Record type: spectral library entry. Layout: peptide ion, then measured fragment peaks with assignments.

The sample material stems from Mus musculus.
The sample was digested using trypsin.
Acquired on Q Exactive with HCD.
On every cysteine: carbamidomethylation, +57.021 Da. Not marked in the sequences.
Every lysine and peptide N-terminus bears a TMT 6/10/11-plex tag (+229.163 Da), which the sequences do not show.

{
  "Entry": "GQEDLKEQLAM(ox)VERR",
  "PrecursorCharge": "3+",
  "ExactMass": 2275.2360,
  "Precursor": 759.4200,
  "mz": [110.072, 112.087, 116.071, 136.062, 136.076, 155.126, 157.108, 158.093, 173.150, 175.119, 176.160, 186.153, 188.160, 230.171, 299.062, 313.210, 314.194, 331.221, 376.276, 387.260, 390.714, 415.251, 544.293, 544.331, 551.338, 561.324, 565.334, 615.859, 629.858, 630.355, 659.321, 679.886, 684.881, 686.056, 693.884, 699.415, 701.722, 707.386, 718.075, 718.411, 732.412, 736.931, 738.086, 750.425, 769.463, 772.407, 777.473, 785.947, 786.446, 827.462, 827.965, 850.498, 877.501, 924.470, 941.520, 943.009, 950.512, 952.015, 998.552, 999.546, 1011.043, 1019.567, 1027.569, 1028.065],
  "i": [21, 12, 7, 4, 9, 7, 3, 4, 4, 100, 3, 7, 4, 59, 9, 3, 6, 7, 14, 4, 3, 7, 10, 3, 4, 4, 8, 4, 7, 8, 43, 7, 3, 20, 18, 4, 3, 3, 12, 22, 20, 4, 24, 10, 3, 3, 15, 14, 16, 11, 13, 3, 4, 3, 7, 3, 8, 8, 4, 9, 4, 10, 3, 8],
  "annotation": ["", "imm R-17", "", "", "", "", "y1-18", "y1-17", "", "y1", "", "", "", "tag ion", "", "y2-18", "y2-17", "y2", "", "a2", "", "b2", "b3", "", "", "", "b6(2+)", "", "b7(2+)", "b7(2+) iso1", "b4", "", "b8-18(2+)", "", "b8(2+)", "", "", "", "", "", "", "", "precursor-64(3+)", "b9(2+)", "", "b5", "", "b10(2+)", "b10(2+) iso1", "", "", "", "", "", "", "", "", "", "", "", "", "", "", ""]
}
Certainty: near certain, 99%

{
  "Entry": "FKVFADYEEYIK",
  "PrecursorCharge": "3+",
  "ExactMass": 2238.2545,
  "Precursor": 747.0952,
  "mz": [120.081, 136.076, 173.150, 175.119, 176.160, 186.153, 188.160, 230.170, 248.181, 251.103, 265.118, 293.114, 344.250, 349.244, 353.755, 358.247, 367.752, 376.276, 377.239, 394.266, 403.289, 416.793, 417.286, 422.157, 431.782, 476.824, 489.360, 490.821, 512.342, 526.339, 548.362, 552.845, 577.371, 579.380, 583.352, 583.853, 595.341, 603.368, 617.366, 651.387, 651.888, 652.424, 665.385, 673.909, 678.445, 716.410, 729.907, 734.497, 741.416, 763.459, 780.929, 781.469, 794.427, 833.567, 876.461, 893.413, 910.511, 980.635, 1009.576, 1011.579, 1041.571, 1042.572, 1073.573, 1166.698],
  "i": [4, 17, 3, 8, 4, 5, 6, 76, 4, 4, 5, 5, 3, 5, 12, 6, 15, 59, 9, 3, 14, 3, 18, 3, 7, 16, 28, 21, 5, 9, 3, 7, 3, 4, 5, 100, 3, 4, 13, 6, 7, 18, 10, 5, 3, 4, 15, 6, 3, 4, 5, 11, 14, 4, 4, 3, 6, 3, 6, 8, 5, 9, 9, 6],
  "annotation": ["imm F", "imm Y", "", "", "", "", "", "tag ion", "", "", "internal-YE-28", "internal-YE", "", "a1", "", "", "b2(2+)", "y1", "b1", "", "", "", "b3(2+)", "internal-YEE", "", "", "y2", "b4(2+)", "", "b5(2+)", "", "", "", "", "", "b6(2+)", "", "", "", "", "", "y3", "b7(2+)", "", "", "", "b8(2+)", "b2", "precursor-17(3+)", "y4-18", "", "y4", "b9(2+)", "b3", "", "", "y5", "b4", "", "", "", "", "y6", "b6"]
}
Certainty: near certain, 99%

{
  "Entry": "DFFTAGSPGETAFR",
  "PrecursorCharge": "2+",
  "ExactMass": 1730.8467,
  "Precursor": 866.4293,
  "mz": [110.072, 112.087, 115.087, 116.071, 120.081, 155.082, 158.092, 173.092, 173.150, 175.119, 176.160, 186.153, 188.160, 190.098, 191.118, 230.170, 248.181, 256.129, 273.212, 284.124, 288.203, 305.161, 322.188, 345.197, 367.161, 376.276, 385.171, 393.225, 415.761, 438.198, 456.209, 464.271, 473.257, 489.294, 492.266, 494.273, 545.837, 574.304, 596.378, 611.339, 620.326, 639.334, 696.351, 712.388, 722.372, 733.411, 740.382, 760.361, 777.390, 793.409, 811.419, 844.419, 857.927, 864.422, 921.444, 927.476, 937.463, 955.473, 992.479, 1093.529, 1240.596, 1387.665, 1574.732, 1575.729],
  "i": [8, 7, 5, 7, 29, 11, 14, 4, 5, 41, 6, 5, 12, 10, 5, 65, 5, 4, 27, 21, 11, 11, 4, 100, 11, 12, 6, 5, 7, 4, 5, 28, 10, 4, 38, 26, 5, 4, 8, 18, 7, 26, 6, 5, 9, 6, 16, 6, 15, 5, 13, 4, 6, 4, 13, 10, 6, 22, 12, 15, 9, 12, 8, 10],
  "annotation": ["", "imm R-17", "", "", "imm F", "internal-PG", "y1-17", "internal-TA", "", "y1", "", "", "", "", "", "tag ion", "", "", "", "internal-PGE", "", "y2-17", "y2", "b1", "", "", "internal-PGET", "y3", "", "", "internal-PGETA", "a2", "", "", "b2", "y4", "", "", "", "a3", "", "b3", "", "a4", "b4-18", "", "b4", "y7-17", "y7", "b5-18", "b5", "", "", "y8", "y9", "a7", "b7-18", "b7", "y10", "y11", "y12", "y13", "", ""]
}
Certainty: near certain, 99%

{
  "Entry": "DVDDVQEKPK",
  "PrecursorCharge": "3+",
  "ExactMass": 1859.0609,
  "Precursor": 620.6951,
  "mz": [110.072, 158.092, 158.118, 158.136, 173.150, 174.055, 175.119, 176.160, 186.076, 186.153, 188.128, 188.160, 229.167, 230.170, 248.181, 273.213, 289.162, 313.244, 315.260, 330.130, 343.254, 345.197, 376.276, 392.275, 415.797, 416.271, 444.267, 455.318, 463.194, 473.329, 480.318, 487.308, 527.303, 534.234, 544.347, 559.293, 567.791, 591.825, 593.882, 608.279, 615.016, 651.394, 673.461, 674.320, 680.380, 694.378, 758.442, 773.389, 792.327, 815.956, 842.966, 851.474, 851.975, 901.446, 960.463, 977.450, 978.454, 1029.630, 1030.487, 1031.636, 1047.516, 1144.659, 1230.628, 1545.813],
  "i": [3, 3, 7, 5, 4, 3, 23, 7, 3, 4, 3, 7, 4, 100, 4, 4, 3, 3, 19, 2, 14, 22, 18, 5, 11, 4, 5, 11, 4, 54, 4, 5, 11, 3, 5, 27, 31, 4, 23, 14, 4, 8, 3, 45, 4, 9, 3, 7, 12, 3, 4, 6, 25, 8, 5, 3, 3, 5, 7, 4, 4, 2, 4, 3],
  "annotation": ["", "", "", "", "", "", "", "", "", "", "", "", "", "tag ion", "", "", "", "", "", "internal-VDD", "", "b1", "y1", "", "y3(2+)", "a2", "b2", "y2-18", "", "y2", "y4(2+)", "", "", "", "y5(2+)", "b3", "", "", "y6(2+)", "", "precursor-17(3+)", "y7(2+)", "", "b4", "", "b8(2+)", "y9(2+)", "b5", "", "", "", "", "", "b6", "", "", "", "", "b7", "", "", "", "", ""]
}
Certainty: near certain, 99%